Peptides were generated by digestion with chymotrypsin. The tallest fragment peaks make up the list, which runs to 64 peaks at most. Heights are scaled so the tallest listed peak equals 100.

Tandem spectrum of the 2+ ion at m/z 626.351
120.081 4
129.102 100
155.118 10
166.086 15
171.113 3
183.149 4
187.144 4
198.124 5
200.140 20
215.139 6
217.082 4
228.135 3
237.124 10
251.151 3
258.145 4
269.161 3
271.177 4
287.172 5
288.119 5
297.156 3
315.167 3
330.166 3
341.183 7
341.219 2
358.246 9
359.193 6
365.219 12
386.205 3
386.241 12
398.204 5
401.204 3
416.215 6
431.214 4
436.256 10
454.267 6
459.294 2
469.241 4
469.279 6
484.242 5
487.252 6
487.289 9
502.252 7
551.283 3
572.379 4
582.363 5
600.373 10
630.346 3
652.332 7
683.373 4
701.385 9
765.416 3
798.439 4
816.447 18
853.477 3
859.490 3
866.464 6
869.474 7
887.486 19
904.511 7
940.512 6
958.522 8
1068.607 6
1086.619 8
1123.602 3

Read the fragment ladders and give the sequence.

A neutral mass of 1250.687 Da follows from the precursor at m/z 626.351 with charge 2+.

y ladder from the C-terminus, baseline water + proton = 19.018:
y1 166.086: +147.068 = F
y2 237.124: +71.038 = A
y3 365.219: +128.095 = K
y4 436.256: +71.037 = A
y5 551.283: +115.027 = D
y6 652.332: +101.049 = T
y7 765.416: +113.084 = L/I
y8 866.464: +101.048 = T
y? 1123.602: +257.138 = possibly E + K, or R + T (order not shown)
What is left from the last y ion to MH+: 128.09 = K

From a start of one proton (1.007), the b ions read from the N-terminal end:
b? 287.172: +286.165 = a gap of unknown composition
b? 386.241: +99.069 = V
b? 487.289: +101.048 = T
b? 600.373: +113.084 = L/I
b? 816.447: +216.074 = possibly D + T, or E + S (order not shown)
b? 887.486: +71.039 = A
b? 1086.619: +199.133 = possibly A + K (order not shown)
Last b ion to MH+ minus water: 147.07 = F

Between the cleavages of b 287.172 and y 1123.602, by the precursor mass: 158.07 = possibly A + S, or G + T (order not shown)

That gives K[158.07]VTLTDAKAF; these steps do not settle the rest. I and L are not distinguished.

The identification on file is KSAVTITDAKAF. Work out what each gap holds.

SA weighs 158.069, for the gap of 158.07.
The peptide's calculated mass is 1250.687 Da.

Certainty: confident, 99%
Interpreted peaks:
- 166.086: y1
- 237.124: y2
- 365.219: y3
- 436.256: y4
- 551.283: y5
- 652.332: y6
- 765.416: y7
- 866.464: y8
- 1123.602: y11
- 287.172: b3
- 386.241: b4
- 487.289: b5
- 600.373: b6
- 816.447: b8
- 887.486: b9
- 1086.619: b11
- 198.124: b2-H2O
- 269.161: b3-H2O
- 469.279: b5-H2O
- 582.363: b6-H2O
- 798.439: b8-H2O
- 869.474: b9-H2O
- 1068.607: b11-H2O
- 358.246: a4
- 459.294: a5
- 572.379: a6
- 859.490: a9
- 258.145: internal SAV
- 271.177: internal AKA
- 288.119: internal TDA
- 315.167: internal DAK
- 330.166: internal ITD
- 359.193: internal SAVT
- 386.205: internal DAKA
- 401.204: internal ITDA
- 416.215: internal TDAK
- 431.214: internal TITD
- 120.081: Imm-F